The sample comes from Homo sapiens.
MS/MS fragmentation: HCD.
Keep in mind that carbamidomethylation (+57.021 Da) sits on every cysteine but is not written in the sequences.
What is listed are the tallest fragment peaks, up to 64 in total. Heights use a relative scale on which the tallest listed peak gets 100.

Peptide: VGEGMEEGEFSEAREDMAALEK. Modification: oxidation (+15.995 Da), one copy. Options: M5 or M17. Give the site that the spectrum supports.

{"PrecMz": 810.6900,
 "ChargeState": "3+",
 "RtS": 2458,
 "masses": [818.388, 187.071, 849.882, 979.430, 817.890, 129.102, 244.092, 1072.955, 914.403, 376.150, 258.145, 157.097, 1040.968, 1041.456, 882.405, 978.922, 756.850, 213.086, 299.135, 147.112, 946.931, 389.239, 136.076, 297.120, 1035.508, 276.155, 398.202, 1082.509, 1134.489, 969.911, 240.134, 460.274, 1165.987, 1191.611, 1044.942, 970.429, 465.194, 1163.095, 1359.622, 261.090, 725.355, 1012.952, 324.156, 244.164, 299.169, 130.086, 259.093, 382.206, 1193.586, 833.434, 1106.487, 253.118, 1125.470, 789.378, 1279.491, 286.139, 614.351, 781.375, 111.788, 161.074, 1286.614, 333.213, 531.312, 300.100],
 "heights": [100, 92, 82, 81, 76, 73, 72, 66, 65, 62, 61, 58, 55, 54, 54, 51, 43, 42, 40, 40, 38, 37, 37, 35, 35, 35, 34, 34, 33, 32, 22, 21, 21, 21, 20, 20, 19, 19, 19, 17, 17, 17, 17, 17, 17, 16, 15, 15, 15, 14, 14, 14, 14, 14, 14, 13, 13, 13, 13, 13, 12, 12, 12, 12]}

Judged by y15^2 at 849.882, y16^2 at 914.403 and y17^2 at 978.922, the fit is to M17 and not to M5. VGEGMEEGEFSEAREDM[+15.9949]AALEK, modified at M17.

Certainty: fairly confident
Peak annotations:
y15^2 849.88
y17^2+i 979.43
a2 129.10
internal GEG 244.09
y19^2 1072.96
y16^2 914.40
a3 258.15
b2 157.10
y16-64^2 882.41
y17^2 978.92
y13^2 756.85
y1 147.11
y17-64^2 946.93
y3 389.24
y2 276.16
y17-18^2 969.91
y4 460.27
y21^2 1165.99
y1-17 130.09
b3 286.14
y6-64 614.35
y5 531.31